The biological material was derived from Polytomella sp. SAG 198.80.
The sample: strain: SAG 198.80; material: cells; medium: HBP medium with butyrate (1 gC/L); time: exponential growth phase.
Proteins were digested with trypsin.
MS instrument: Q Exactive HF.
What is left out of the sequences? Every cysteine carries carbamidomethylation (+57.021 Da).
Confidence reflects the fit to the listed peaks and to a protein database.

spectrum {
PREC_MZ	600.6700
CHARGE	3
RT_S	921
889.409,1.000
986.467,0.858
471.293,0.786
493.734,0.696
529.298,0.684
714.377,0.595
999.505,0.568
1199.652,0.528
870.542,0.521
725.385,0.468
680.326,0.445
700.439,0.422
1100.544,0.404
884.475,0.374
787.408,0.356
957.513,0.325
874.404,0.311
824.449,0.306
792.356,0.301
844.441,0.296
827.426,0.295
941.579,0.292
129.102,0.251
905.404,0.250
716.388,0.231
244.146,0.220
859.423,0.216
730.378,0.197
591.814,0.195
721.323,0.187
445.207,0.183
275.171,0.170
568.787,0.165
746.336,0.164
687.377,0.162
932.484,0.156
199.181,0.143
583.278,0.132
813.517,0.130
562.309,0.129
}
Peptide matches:
  ILDKMEEAGLTKPVQK	confident, 99%
Chemical formula: C79H138N20O25S
Calculated mass: 1798.9863 Da
Mass error: +1.1 ppm
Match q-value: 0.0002
Source protein: ABC transporter domain-containing protein (PPAR00522_LOCUS490, A0A7S0UP19)
Order not shown by the fragments: D3-M5, T11-K12, P13-V14, Q15-K16
Peak assignments:
mz,ion
129.102,y1-H2O+
199.181,a2+
275.171,y2+
471.293,y4+
591.814,y11-NH3++
700.439,y6+
730.378,b6+
787.408,y14++
813.517,y7+
859.423,b7+
870.542,y8+
941.579,y9+
1199.652,y11+